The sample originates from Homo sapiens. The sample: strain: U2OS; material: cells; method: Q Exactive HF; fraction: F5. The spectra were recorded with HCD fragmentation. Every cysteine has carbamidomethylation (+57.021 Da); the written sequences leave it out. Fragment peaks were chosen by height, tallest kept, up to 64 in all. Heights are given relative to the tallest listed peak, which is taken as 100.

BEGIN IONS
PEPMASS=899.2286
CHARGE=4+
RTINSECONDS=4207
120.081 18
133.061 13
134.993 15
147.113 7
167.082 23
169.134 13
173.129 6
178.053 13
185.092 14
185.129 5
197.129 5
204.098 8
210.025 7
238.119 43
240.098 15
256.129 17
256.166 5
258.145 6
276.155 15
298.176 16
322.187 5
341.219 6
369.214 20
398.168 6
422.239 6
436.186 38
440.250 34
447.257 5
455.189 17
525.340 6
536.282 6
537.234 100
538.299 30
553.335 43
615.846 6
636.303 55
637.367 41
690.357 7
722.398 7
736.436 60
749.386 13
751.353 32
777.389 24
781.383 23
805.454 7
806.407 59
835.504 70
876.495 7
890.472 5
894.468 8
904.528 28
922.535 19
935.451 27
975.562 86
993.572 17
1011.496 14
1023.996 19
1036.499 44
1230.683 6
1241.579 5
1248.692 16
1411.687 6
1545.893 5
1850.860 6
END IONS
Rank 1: (ac)-DGNKTVTHVVVVSAPSAIALPVTMKTEGLVTCEK (prob. 85%); else other (prob. 15%)
PTMs: acetylation on the N-terminus | Theoretical neutral mass: 3592.8845 Da | Intensity explained: 41% | Source protein: ETS-related transcription factor Elf-2 (ELF2, Q15723) | Protein positions: 560-593 | Taxon: Homo sapiens
Fragment matches: {"147.11": "y1 +K", "276.16": "y2 +E", "436.19": "y3 +C", "537.23": "y4 +T", "636.30": "y5 +V", "749.39": "y6 +L", "806.41": "y7 +G", "935.45": "y8 +E", "1036.50": "y9 +T", "258.15": "y2-H2O", "238.12": "SAP-H2O internal", "256.13": "SAP internal", "256.17": "AIA internal", "298.18": "PVT internal", "369.21": "PSAI internal", "440.25": "PSAIA internal", "553.34": "PSAIAL internal"}